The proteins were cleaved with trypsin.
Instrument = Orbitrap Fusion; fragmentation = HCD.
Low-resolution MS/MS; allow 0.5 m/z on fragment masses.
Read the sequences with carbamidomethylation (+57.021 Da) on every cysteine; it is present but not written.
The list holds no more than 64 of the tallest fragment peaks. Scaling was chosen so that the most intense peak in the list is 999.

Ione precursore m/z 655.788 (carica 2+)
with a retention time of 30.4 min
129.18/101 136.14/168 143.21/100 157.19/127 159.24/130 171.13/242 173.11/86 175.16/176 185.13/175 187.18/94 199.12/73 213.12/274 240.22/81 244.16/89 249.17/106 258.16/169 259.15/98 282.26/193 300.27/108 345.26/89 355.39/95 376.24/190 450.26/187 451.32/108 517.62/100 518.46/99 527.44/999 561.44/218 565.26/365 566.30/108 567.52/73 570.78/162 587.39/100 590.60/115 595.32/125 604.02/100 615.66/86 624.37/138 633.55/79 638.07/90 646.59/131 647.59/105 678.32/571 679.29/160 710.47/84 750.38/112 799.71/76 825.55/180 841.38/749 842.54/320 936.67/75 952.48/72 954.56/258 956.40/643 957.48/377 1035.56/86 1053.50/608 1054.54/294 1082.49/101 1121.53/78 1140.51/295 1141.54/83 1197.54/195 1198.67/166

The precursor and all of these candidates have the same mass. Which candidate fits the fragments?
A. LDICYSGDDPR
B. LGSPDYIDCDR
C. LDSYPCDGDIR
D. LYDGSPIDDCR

B = LGSPDYIDCDR. Ion matches (b and y): 4 for A, 15 for B, 3 for C and 7 for D.

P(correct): 99%
Labelled peaks:
| m/z | ion |
|---|---|
| 136.14 | Y immonium |
| 143.21 | a(2) |
| 157.19 | y(1)-H2O |
| 171.13 | b(2) |
| 175.16 | y(1) |
| 240.22 | b(3)-H2O |
| 258.16 | b(3) |
| 355.39 | b(4) |
| 450.26 | y(3) |
| 527.44 | y(8)++ |
| 565.26 | y(4) |
| 566.30 | y(4) isotope |
| 570.78 | y(9)++ |
| 678.32 | y(5) |
| 679.29 | y(5) isotope |
| 841.38 | y(6) |
| 842.54 | y(6) isotope |
| 956.40 | y(7) |
| 957.48 | y(7) isotope |
| 1053.50 | y(8) |
| 1054.54 | y(8) isotope |
| 1140.51 | y(9) |
| 1141.54 | y(9) isotope |
| 1197.54 | y(10) |
| 1198.67 | y(10) isotope |